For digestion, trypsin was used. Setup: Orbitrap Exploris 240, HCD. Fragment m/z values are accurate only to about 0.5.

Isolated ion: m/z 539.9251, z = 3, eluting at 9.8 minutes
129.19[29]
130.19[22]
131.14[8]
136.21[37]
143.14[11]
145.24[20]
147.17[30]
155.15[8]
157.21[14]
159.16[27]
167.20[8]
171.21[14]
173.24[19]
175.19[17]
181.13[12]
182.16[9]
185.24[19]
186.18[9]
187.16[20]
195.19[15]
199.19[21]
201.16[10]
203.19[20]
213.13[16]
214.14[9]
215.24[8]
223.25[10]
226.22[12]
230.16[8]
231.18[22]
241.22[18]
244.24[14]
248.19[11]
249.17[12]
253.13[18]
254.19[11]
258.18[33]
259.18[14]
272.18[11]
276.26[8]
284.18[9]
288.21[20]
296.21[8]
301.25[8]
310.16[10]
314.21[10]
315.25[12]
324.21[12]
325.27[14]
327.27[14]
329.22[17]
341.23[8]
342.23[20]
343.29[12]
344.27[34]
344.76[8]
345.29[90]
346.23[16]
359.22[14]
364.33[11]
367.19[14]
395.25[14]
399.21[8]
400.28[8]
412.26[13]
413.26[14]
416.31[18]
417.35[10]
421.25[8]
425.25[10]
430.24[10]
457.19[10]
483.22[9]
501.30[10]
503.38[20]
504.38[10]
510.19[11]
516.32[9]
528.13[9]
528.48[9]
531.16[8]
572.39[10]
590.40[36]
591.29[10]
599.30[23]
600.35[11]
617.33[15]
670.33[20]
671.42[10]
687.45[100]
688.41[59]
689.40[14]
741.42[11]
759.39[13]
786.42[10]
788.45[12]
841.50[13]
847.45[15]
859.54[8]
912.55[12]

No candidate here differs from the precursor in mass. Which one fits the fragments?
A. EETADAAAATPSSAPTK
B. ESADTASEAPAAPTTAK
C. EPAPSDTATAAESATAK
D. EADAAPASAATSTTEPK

Choice A (EETADAAAATPSSAPTK).

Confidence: very high
Interpreted peaks: 129.19 -> y1-H2O, 147.17 -> y1, 230.16 -> y2-H2O, 231.18 -> a2 or y2-NH3, 248.19 -> y2, 327.27 -> y3-H2O, 342.23 -> b3-H2O, 344.27 -> y7 2+, 345.29 -> y3, 399.21 -> y4-NH3, 413.26 -> b4-H2O, 416.31 -> y4, 421.25 -> y9-H2O 2+, 501.30 -> y11 2+, 503.38 -> y5, 572.39 -> y6-H2O, 590.40 -> y6, 591.29 -> y6 13C, 599.30 -> b6-H2O, 600.35 -> b6-H2O 13C, 617.33 -> b6, 670.33 -> b7-H2O or y7-NH3, 687.45 -> y7, 759.39 -> b8, 788.45 -> y8, 859.54 -> y9